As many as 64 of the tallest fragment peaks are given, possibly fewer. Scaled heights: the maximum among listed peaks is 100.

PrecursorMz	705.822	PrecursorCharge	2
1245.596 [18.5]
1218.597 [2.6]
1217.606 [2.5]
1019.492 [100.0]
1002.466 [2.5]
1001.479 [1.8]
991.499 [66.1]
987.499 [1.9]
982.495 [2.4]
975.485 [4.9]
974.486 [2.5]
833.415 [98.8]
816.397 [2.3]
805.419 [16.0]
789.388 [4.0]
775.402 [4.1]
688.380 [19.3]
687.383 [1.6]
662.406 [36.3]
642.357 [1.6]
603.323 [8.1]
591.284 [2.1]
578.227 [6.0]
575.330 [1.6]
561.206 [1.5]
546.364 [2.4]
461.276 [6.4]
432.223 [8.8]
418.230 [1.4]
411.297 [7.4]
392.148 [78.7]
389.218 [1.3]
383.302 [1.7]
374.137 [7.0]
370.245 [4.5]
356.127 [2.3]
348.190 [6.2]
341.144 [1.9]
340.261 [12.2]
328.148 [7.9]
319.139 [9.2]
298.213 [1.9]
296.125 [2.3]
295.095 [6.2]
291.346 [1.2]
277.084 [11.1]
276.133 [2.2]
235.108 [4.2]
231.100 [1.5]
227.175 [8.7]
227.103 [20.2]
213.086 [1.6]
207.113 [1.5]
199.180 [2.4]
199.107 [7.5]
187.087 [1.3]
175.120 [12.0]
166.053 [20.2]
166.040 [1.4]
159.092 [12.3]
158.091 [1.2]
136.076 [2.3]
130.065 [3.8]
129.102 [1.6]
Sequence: RVAFETEWPEM[Oxidation] (near certain)
Calculated monoisotopic mass: 1409.6286 Da | Share of listed intensity explained: 71% | Cleavages seen: 5 of 10 | Source protein: glutathione transferase (LOC113497263, A0A7E5VWQ0) | Protein positions: 33-43 | Taxon: Trichoplusia ni | Specificity: one end was not made by the enzyme | Order not shown by the fragments: R1-E5, T6-E7
Ion assignments: 166.053: y1, 295.095: y2, 392.148: y3, 578.227: y4, 603.323: b5, 833.415: b7, 1019.492: b8, 1245.596: b10, 231.100: y2-CH4SO, 277.084: y2-H2O, 328.148: y3-CH4SO, 374.137: y3-H2O, 1001.479: b8-H2O, 1002.466: b8-NH3, 575.330: a5, 805.419: a7, 991.499: a8, 199.107: internal-PE-CO, 227.103: internal-PE, 159.092: imm(W)

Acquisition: Species listed for the study: Spodoptera frugiperda and Trichoplusia ni. The sample: strain: High Five; material: cells; extract: tryptic peptides, high pH reversed-phase prefractionated; method: MaxQuant Andromeda peak list, HCD FTMS. Digestion of the proteins employed trypsin. The software merged each recognised isotope cluster into one peak at charge 1.